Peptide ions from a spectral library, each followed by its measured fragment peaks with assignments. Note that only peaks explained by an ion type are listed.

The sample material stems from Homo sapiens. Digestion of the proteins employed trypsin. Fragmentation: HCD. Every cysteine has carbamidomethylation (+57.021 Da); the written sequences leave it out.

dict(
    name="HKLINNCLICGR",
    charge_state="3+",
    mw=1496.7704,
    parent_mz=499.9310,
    mz_array=[110.072, 133.043, 158.093, 175.119, 232.140, 246.126, 266.161, 274.123, 295.178, 375.144, 387.204, 392.171, 505.255, 618.340, 778.365],
    intensity_array=[800, 194, 115, 427, 126, 74, 108, 73, 68, 161, 68, 542, 1000, 529, 177],
    label=["H immonium", "C(cam) immonium", "y1-NH3", "y1", "y2", "CL-CO internal", "b2", "CL internal", "b5-NH3^2+", "y3-NH3", "CLI internal", "y3", "y4", "y5", "y6"]
)
Assignment confidence: 98%

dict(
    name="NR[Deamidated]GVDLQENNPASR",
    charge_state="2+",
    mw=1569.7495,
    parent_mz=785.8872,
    mz_array=[175.120, 212.104, 254.126, 255.110, 262.153, 272.137, 312.132, 329.158, 411.201, 428.227, 430.243, 526.231, 544.287, 639.314, 658.329, 898.404, 915.433, 1028.518, 1126.520, 1143.545, 1242.617, 1299.635],
    intensity_array=[171, 163, 76, 545, 113, 322, 203, 203, 75, 67, 404, 150, 142, 72, 259, 102, 577, 358, 74, 930, 158, 1000],
    label=["y1", "NP internal", "b2-H2O", "b2-NH3", "y2", "b2", "b3-NH3", "b3", "b4-NH3", "b4", "y4", "b5-NH3", "y5", "b6-NH3", "y6", "y8-NH3", "y8", "y9", "y10-NH3", "y10", "y11", "y12"]
)
Assignment confidence: 99%

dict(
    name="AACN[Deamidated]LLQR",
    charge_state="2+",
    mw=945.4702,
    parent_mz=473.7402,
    mz_array=[115.087, 143.081, 175.119, 276.064, 286.151, 303.177, 347.102, 389.148, 394.192, 399.234, 401.112, 402.704, 416.260, 418.138, 429.709, 438.223, 460.186, 465.226, 503.226, 514.197, 529.344, 531.221, 627.278, 787.378, 804.401, 875.438],
    intensity_array=[329, 394, 232, 129, 48, 342, 35, 49, 87, 39, 60, 274, 759, 52, 30, 93, 26, 59, 54, 94, 326, 114, 35, 108, 1000, 96],
    label=["a2", "b2", "y1", "CN[Deamidated] internal", "y2-NH3", "y2", "ACN[Deamidated] internal", "CN[Deamidated]L internal", "y6-NH3^2+", "y3-NH3", "b4-NH3", "y6^2+", "y3", "b4", "y7-NH3^2+", "y7^2+", "ACN[Deamidated]L internal", "precursor-NH3^2+", "a5", "b5-NH3", "y4", "b5", "b6-NH3", "y6-NH3", "y6", "y7"]
)
Assignment confidence: 99%

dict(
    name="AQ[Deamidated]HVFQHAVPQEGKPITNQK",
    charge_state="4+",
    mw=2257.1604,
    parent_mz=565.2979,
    mz_array=[129.102, 130.086, 147.112, 186.123, 198.123, 226.118, 237.134, 338.146, 350.701, 355.159, 389.212, 412.180, 425.201, 437.210, 460.720, 490.260, 510.255, 540.275, 584.277, 603.344, 620.335, 683.369, 700.395, 712.338, 920.433, 1019.501],
    intensity_array=[1000, 126, 196, 240, 121, 427, 112, 188, 233, 267, 117, 167, 431, 102, 445, 333, 120, 201, 100, 132, 373, 124, 869, 174, 208, 259],
    label=["y1-H2O", "y1-NH3", "y1", "GK internal", "PQ-CO internal", "PQ internal", "HV internal", "b3", "y6^2+", "PQE internal", "y3", "PQEG internal", "b7^2+", "b4", "b8^2+", "y4", "b9^2+", "PQEGK internal", "b5", "y5", "y11^2+", "y6-NH3", "y6", "b6", "b8", "b9"]
)
Assignment confidence: 98%

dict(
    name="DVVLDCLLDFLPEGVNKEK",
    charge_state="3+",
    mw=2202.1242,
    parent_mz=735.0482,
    mz_array=[120.081, 129.102, 130.086, 133.043, 147.113, 185.165, 187.107, 201.124, 213.160, 215.102, 229.118, 246.126, 274.121, 276.065, 314.170, 342.204, 376.186, 389.148, 450.742, 502.231, 518.294, 625.332, 674.383, 883.450, 900.477, 1013.559, 1160.621, 1275.648, 1388.721],
    intensity_array=[304, 280, 61, 77, 74, 119, 1000, 78, 57, 586, 64, 97, 93, 155, 145, 56, 61, 245, 63, 113, 90, 83, 116, 60, 617, 91, 62, 90, 56],
    label=["F immonium", "y1-H2O", "y1-NH3", "C(cam) immonium", "y1", "VL-CO internal", "a2", "LD-CO internal", "VL internal", "b2", "LD internal", "CL-CO internal", "CL internal", "DC internal", "b3", "LLD internal", "LDF internal", "LDC internal", "y8^2+", "LDCL internal", "y4", "PEGVNK internal", "y6", "y8-NH3", "y8", "y9", "y10", "y11", "y12"]
)
Assignment confidence: 99%